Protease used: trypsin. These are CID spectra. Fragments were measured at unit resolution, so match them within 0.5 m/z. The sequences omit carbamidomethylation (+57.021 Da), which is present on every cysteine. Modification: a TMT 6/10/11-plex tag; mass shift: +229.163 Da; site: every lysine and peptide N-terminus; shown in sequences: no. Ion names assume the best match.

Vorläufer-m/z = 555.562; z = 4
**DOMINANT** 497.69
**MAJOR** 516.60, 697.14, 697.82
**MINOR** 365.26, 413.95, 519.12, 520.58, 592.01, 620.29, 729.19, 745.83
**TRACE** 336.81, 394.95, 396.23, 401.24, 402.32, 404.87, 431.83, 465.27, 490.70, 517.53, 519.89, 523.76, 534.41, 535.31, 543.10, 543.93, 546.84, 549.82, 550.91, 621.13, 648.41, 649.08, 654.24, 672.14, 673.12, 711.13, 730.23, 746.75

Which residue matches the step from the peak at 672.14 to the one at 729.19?
Gap: 57.05 | Match: glycine (G) | Residue mass: 57.02

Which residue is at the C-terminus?
The residue is lysine (K).

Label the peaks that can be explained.
497.69 y13^3; 697.82 y12^2; 516.60 y14^3; 729.19 b5; 592.01 y9^2; 519.12 b9^2; 745.83 y13^2 or b14^2; 620.29 y10^2; 672.14 b4; 673.12 b4 13C

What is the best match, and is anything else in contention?
QGEQGPPGGPGNIATRPK (0.99)

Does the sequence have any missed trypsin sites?
Count: 0.

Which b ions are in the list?
b4, b5 and b9.

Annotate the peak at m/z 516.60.
The identity of the m/z 516.60 peak is y14^3: the last 14 residues (GPPGGPGNIATRPK), charge 3+.